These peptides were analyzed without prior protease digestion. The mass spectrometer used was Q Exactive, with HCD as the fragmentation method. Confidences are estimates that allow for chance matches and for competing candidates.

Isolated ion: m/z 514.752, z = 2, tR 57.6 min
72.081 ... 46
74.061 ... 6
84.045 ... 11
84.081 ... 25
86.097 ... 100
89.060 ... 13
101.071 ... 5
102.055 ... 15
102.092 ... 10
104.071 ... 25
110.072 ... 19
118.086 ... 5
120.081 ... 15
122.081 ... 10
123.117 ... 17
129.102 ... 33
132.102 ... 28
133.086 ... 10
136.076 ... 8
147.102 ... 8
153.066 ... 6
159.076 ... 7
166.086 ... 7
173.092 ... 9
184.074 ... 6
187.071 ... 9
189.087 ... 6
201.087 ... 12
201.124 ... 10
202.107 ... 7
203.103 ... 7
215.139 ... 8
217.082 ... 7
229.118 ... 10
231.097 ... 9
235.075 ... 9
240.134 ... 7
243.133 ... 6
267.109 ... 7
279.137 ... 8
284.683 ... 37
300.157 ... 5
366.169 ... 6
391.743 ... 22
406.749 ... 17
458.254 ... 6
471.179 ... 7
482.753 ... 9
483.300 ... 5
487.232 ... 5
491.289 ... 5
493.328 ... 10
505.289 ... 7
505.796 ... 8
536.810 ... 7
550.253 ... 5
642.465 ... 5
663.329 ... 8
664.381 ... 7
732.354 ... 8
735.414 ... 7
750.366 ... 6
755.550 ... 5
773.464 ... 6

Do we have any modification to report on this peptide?
Yes, modified as follows: oxidation on M7.

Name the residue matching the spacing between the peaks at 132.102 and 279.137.
The distance between the peaks is 147.035, which fits the residue mass of methionine (M) with oxidation, 147.035.

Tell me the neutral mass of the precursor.
1027.489 Da, i.e. (m/z − 1.00728) × 2.

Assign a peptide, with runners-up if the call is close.
KEYEISM[Oxidation]L [confident]

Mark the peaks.
immonium E-H2O (84.045), immonium K-NH3 (84.081), immonium L/I (86.097), immonium E (102.055), y1 (132.102), immonium Y (136.076), y2-CH4SO (215.139), b2-H2O (240.134), y2 (279.137), y3 (366.169), p-CH4SO++ (482.753), b4 (550.253), b5 (663.329), b6-H2O (732.354), b6 (750.366)

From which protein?
Nuclear pore complex protein Nup205 (NUP205, Q92621), residues 1103 to 1110.

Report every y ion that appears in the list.
y1, y2 and y3.